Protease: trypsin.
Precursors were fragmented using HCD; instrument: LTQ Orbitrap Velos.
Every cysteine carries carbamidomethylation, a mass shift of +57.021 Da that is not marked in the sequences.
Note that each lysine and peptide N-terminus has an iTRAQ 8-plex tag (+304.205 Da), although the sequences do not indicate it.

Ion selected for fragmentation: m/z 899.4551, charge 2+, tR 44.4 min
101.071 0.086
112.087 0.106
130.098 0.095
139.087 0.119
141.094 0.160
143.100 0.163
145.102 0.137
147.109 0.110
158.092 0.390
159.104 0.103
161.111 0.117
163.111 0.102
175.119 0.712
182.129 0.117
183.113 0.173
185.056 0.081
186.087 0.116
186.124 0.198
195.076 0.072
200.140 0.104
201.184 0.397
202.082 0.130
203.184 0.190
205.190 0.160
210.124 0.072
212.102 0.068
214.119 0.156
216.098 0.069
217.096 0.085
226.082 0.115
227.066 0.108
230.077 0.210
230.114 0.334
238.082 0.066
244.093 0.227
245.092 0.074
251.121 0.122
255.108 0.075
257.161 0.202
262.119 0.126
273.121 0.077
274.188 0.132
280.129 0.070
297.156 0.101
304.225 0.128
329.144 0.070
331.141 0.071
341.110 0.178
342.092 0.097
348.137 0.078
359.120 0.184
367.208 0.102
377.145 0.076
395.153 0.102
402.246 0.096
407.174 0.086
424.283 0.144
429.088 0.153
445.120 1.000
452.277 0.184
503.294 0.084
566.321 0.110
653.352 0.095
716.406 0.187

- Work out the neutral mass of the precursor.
  That works out to 1796.896 Da: (m/z − 1.00728) × 2.

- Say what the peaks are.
  m/z 175.12: y1 +R
m/z 274.19: y2 +V
m/z 402.25: y3 +Q
m/z 503.29: y4 +T
m/z 716.41: y6 +NV
m/z 452.28: b1 +F
m/z 566.32: b2 +N
m/z 653.35: b3 +S
m/z 158.09: y1-NH3
m/z 257.16: y2-NH3
m/z 424.28: a1
m/z 255.11: internal NSA-H2O
m/z 273.12: internal NSA
m/z 329.14: internal DNV
m/z 341.11: internal NED-H2O
m/z 359.12: internal NED
m/z 101.07: imm. Q
m/z 112.09: imm. R-NH3

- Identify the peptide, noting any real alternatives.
  * FNSANEDNVTQVR (prob. 99%)